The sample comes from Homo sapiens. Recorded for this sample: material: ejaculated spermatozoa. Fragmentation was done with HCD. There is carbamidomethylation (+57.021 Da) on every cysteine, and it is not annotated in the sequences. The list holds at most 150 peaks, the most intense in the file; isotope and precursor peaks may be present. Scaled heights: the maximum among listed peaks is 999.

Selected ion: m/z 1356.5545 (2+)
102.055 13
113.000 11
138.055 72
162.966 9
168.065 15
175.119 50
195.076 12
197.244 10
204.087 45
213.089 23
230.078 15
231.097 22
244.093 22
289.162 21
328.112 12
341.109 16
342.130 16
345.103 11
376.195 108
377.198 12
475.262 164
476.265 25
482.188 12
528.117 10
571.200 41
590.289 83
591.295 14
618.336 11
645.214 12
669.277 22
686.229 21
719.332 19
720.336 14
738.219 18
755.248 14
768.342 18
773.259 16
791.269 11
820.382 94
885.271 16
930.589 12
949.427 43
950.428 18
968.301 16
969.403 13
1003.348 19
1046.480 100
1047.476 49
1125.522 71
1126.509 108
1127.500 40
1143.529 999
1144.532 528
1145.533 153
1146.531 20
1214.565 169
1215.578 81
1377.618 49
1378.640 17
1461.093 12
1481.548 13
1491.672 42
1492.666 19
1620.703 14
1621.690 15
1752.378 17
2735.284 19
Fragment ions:
a1 102.055
y1 175.119
b2-H2O 213.089
int(NN(+0.98)) 230.078
b2 231.097
int(EN) 244.093
y2 289.162
b3-H2O 342.130
int(NN(+0.98)D) 345.103
y3 376.195
y3 iso1 377.198
y4 475.262
y4 iso1 476.265
b5-H2O 571.200
y5 590.289
y5 iso1 591.295
int(PPETED) 669.277
b6-H2O 686.229
y6 719.332
y6 iso1 720.336
b7-H2O 773.259
b7 791.269
y7 820.382
y8 949.427
y8 iso1 950.428
b9-H2O 1003.348
y9 1046.480
y9 iso1 1047.476
y10-H2O 1125.522
y10-NH3 1126.509
y10 1143.529
y10 iso1 1144.532
y10 iso2 1145.533
y10 iso3 1146.531
y11 1214.565
y11 iso1 1215.578
y12 1377.618
y13 1491.672
y13 iso1 1492.666
y14 1620.703
Top hit: ETENN(+0.98)DSETAENYAPPETEDVSNR
Confidence in the match: uncertain
Not ruled out: ETEN(+0.98)NDSETAENYAPPETEDVSNR (outside chance)
Protein match: Sperm acrosome membrane-associated protein 1 (SPACA1, Q9HBV2); Species: Homo sapiens; Observed mass: 2711.094 Da